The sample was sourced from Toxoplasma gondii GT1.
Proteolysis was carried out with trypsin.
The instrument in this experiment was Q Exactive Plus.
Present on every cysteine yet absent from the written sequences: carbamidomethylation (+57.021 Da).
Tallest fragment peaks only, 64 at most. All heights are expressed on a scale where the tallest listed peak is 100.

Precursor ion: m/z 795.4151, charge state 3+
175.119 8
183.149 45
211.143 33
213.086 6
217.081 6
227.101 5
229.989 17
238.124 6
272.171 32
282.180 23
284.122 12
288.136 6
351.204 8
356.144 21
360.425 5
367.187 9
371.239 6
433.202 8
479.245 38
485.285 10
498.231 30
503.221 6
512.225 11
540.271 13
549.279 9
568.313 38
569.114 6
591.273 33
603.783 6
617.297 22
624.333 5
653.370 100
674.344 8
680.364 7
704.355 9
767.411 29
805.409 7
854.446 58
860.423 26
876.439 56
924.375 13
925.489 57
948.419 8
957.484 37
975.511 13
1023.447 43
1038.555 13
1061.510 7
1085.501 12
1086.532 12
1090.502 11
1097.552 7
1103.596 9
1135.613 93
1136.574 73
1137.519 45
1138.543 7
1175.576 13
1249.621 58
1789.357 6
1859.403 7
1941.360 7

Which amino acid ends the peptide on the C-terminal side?
R (arginine).

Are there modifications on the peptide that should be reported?
None to report.

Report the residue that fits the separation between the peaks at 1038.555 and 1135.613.
The observed gap, 97.058, agrees with the residue mass of proline (P), 97.053.

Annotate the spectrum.
- y1, 175.119
- y2, 272.171
- y3, 371.239
- y4, 485.285
- y6, 653.370
- y7, 767.411
- y8, 854.446
- y9, 925.489
- y10, 1038.555
- y11, 1135.613
- y11 2+, 568.313
- b2, 217.081
- b8, 924.375
- b9, 1023.447
- b9 2+, 512.225
- b11, 1249.621
- b9-H2O 2+, 503.221
- int. LP-CO, 183.149
- int. LP, 211.143
- int. PLA, 282.180

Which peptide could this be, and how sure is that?
SEQNEAHQVLLPLASNPANVPR
Estimated confidence: 0.99